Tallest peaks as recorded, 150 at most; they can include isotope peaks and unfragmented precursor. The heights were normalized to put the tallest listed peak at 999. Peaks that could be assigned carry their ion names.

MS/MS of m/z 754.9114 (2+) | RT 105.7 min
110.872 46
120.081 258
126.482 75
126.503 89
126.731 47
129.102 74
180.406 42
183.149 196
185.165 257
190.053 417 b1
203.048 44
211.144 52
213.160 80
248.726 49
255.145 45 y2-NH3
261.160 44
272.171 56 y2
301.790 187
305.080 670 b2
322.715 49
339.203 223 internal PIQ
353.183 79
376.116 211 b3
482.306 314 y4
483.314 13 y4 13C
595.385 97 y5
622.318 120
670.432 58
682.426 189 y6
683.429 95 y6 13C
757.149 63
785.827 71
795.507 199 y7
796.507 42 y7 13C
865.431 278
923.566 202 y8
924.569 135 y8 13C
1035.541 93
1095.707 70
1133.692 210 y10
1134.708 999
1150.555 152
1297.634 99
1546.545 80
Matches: {"[Acetyl]-M[Oxidation]DAPIQLSLPLPR": "secure, 99%"}
Chemical formula: C67H113N17O20S; Monoisotopic mass: 1507.8069 Da; Share of listed intensity explained: 45%; Bonds covered: 9 of 12; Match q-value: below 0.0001; Species: Sordaria macrospora; Order not fixed by the main ion series: P4-I5, P10-L11, P12-R13

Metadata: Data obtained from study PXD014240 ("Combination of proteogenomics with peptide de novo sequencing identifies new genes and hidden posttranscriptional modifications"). The sample was sourced from Sordaria macrospora. The proteins were cleaved with trypsin.